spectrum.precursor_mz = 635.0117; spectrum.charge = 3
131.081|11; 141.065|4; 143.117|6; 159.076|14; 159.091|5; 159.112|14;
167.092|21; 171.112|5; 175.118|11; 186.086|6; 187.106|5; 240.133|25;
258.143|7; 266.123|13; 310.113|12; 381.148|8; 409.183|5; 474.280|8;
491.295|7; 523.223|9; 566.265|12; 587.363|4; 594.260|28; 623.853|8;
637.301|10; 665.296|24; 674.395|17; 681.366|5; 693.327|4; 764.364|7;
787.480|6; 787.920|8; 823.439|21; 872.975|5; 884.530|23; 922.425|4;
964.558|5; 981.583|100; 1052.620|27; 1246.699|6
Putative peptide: ASVANVDH[+57.0215]APPLSIWLR (fairly confident)
Precursor error: +1.1 ppm | Cleavages seen: 13 of 16 | Observed mass: 1902.013 Da | Order taken from the database: A1-S2, N5-V6, W15-L16
What each peak is: a2 (131.08), b2-H2O (141.07), int(VA-CO) (143.12), b2 (159.08), imm W (159.09), int(SV-CO) (159.11), int(VA) (171.11), y1 (175.12), int(AN) (186.09), int(SV) (187.11), b3-H2O (240.13), b3 (258.14), int(H[+57.0215]A) (266.12), int(DH[+57.0215]) (310.11), int(DH[+57.0215]A) (381.15), int(VDH[+57.0215]) (409.18), y3 (474.28), y8 2+ (491.30), int(NVDH[+57.0215]) (523.22), y4 (587.36), y10 2+ (623.85), y5 (674.40), y11 2+ (681.37), y6 (787.48), y13 2+ (787.92), y14 2+ (823.44), y15 2+ (872.98), y7 (884.53), b9 (922.43), y8-NH3 (964.56), y8 (981.58), y9 (1052.62), y10 (1246.70)

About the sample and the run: Species: Phaeodactylum tricornutum. The sample: material: cells. Peptides were generated by digestion with trypsin. Run on Q Exactive Plus.